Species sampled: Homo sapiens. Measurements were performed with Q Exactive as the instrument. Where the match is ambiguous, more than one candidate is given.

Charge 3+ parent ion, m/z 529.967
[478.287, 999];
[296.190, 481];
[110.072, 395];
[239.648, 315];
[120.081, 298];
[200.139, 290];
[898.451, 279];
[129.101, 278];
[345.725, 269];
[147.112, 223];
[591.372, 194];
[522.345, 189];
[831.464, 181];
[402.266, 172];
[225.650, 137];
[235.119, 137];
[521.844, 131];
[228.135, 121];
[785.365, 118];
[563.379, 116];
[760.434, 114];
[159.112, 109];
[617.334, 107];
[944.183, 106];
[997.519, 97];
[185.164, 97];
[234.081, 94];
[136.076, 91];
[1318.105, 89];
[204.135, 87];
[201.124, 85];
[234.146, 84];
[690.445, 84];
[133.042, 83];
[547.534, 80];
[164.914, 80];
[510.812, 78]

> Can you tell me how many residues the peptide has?
Residues: 13.

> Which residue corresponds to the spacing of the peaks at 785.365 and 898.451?
Observed 113.086, residue mass 113.084, matched to leucine or isoleucine (L/I).

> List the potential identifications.
  RLAHLVLFC(cam)PFSK [0.99]

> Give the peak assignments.
147.112 y1; 234.146 y2; 785.365 y6; 898.451 y7; 997.519 y8; 478.287 b4; 239.648 b4^2; 591.372 b5; 296.190 b5^2; 690.445 b6; 345.725 b6^2; 402.266 b7^2; 129.101 y1-H2O; 563.379 a5; 110.072 imm. H; 120.081 imm. F; 133.042 imm. C(cam)